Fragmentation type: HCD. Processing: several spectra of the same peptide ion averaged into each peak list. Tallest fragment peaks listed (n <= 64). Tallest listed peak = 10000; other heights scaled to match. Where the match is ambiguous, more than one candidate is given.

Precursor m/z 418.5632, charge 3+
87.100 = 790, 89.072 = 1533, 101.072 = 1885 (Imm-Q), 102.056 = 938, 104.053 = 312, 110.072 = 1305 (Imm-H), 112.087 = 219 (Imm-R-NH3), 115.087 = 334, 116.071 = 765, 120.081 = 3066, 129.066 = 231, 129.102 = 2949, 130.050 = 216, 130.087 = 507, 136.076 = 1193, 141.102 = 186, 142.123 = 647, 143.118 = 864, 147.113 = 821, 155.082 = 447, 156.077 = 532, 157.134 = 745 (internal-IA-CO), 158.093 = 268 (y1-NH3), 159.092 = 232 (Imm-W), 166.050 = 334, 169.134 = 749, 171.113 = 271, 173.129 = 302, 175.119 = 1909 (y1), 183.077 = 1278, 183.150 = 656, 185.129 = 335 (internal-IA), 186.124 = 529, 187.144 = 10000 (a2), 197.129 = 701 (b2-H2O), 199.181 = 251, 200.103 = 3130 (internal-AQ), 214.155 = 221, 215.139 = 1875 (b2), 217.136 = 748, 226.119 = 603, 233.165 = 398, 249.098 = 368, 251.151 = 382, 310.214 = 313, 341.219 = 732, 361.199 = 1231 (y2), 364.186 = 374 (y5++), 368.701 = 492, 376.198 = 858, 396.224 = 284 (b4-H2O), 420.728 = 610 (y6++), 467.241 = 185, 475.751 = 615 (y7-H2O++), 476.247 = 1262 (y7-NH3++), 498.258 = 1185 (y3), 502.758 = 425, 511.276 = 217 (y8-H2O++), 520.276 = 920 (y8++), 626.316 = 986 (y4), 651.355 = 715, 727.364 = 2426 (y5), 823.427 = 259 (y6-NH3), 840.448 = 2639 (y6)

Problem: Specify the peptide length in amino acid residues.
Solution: Its length is 10 residues.

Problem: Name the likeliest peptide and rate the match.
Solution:
1. TIAQLTQHWR [confident, 99%]

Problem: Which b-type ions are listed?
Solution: b2.